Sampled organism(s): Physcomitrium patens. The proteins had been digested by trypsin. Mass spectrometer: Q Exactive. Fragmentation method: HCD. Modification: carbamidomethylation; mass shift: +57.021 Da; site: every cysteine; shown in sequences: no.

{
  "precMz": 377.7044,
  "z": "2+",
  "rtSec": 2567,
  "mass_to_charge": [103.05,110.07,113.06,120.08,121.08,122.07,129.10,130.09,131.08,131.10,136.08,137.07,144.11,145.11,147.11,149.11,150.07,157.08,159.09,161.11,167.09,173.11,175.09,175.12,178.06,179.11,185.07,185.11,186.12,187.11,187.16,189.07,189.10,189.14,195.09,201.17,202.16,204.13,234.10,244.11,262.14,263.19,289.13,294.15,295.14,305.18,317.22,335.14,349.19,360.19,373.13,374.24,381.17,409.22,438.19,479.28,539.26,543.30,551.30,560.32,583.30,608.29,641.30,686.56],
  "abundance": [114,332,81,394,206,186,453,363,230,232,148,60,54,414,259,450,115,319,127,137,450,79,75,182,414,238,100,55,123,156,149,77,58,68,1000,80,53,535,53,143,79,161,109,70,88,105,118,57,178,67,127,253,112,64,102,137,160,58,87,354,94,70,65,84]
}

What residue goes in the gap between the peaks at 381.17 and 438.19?
Gap 57.02: glycine (G), residue mass 57.02.

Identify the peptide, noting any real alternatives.
GHWGLGK
Confidence: 0.99

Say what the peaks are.
  147.11 y1
  204.13 y2
  317.22 y3
  374.24 y4
  560.32 y5
  349.19 y6^2
  195.09 b2
  381.17 b3
  438.19 b4
  608.29 b6
  129.10 y1-H2O
  130.09 y1-NH3
  186.12 y2-H2O
  187.11 y2-NH3
  543.30 y5-NH3
  167.09 a2
  244.11 WG internal
  110.07 imm(H)
  159.09 imm(W)

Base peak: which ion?
m/z 195.09 is due to b2, that is, the first 2 residues (GH), charge 1+.